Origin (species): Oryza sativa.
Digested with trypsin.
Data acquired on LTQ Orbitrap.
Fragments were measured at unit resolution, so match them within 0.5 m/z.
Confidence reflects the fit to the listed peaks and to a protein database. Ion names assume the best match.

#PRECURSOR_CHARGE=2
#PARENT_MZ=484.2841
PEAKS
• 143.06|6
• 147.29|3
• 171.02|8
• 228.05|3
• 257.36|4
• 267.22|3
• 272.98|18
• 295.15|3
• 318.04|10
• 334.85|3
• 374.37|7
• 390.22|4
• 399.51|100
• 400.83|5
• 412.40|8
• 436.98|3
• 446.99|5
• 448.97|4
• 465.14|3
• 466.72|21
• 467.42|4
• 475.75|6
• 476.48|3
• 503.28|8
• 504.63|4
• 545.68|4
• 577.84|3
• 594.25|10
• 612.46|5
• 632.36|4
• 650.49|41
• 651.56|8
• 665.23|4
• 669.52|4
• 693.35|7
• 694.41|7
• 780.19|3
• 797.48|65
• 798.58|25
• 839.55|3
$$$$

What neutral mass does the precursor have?
966.554 Da = 2 × (m/z − 1.00728).

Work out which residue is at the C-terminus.
Lysine (K)

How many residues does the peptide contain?
A total of 8 residues.

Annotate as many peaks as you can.
- 147.29: y1
- 374.37: y3
- 503.28: y4
- 650.49: y5
- 797.48: y6
- 399.51: y6(2+)
- 171.02: b2
- 318.04: b3
- 465.14: b4
- 594.25: b5
- 693.35: b6
- 632.36: y5-H2O
- 143.06: a2
- 651.56: y5 M+1
- 798.58: y6 M+1

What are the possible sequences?
GIFFEVKK (0.99)

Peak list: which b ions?
b2, b3, b4, b5 and b6.

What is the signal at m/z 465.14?
m/z 465.14 corresponds to b4, i.e. the first 4 residues (GIFF), charge 1+.

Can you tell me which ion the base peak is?
That's y6(2+) at m/z 399.51, in other words the last 6 residues (FFEVKK), charge 2+.

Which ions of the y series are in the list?
y1, y3, y4, y5 and y6.